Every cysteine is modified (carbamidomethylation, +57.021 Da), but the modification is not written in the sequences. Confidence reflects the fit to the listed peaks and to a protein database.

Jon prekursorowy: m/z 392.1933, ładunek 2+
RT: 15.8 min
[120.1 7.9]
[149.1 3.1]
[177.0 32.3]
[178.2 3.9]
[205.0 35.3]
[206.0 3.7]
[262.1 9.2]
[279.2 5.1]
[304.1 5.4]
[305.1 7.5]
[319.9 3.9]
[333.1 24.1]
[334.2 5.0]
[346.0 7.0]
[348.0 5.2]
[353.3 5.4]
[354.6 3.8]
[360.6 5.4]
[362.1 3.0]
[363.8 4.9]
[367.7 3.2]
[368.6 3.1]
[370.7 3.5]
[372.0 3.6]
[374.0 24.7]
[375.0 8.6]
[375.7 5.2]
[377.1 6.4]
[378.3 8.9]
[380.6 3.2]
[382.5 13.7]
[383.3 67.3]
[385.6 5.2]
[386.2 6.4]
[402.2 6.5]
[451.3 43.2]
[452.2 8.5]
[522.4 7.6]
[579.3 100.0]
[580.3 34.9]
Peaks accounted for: {"304.1": "y2", "451.3": "y3", "522.4": "y4", "579.3": "y5", "205.0": "b2", "262.1": "b3", "333.1": "b4", "177.0": "a2", "383.3": "precursor-18^2+", "120.1": "immonium F", "452.2": "y3 isotope", "580.3": "y5 isotope"}
ID: GFGAFER, 80%
Neutral mass: 782.372 Da

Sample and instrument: Sample origin: Mus musculus. Sample details: material: brain cortex; time: embryonic day 18. Enzyme used for proteolysis: trypsin. Tandem mass spectra were obtained on Orbitrap Exploris 480 by means of CID fragmentation. Fragment masses are of low resolution, good to about 0.5 m/z.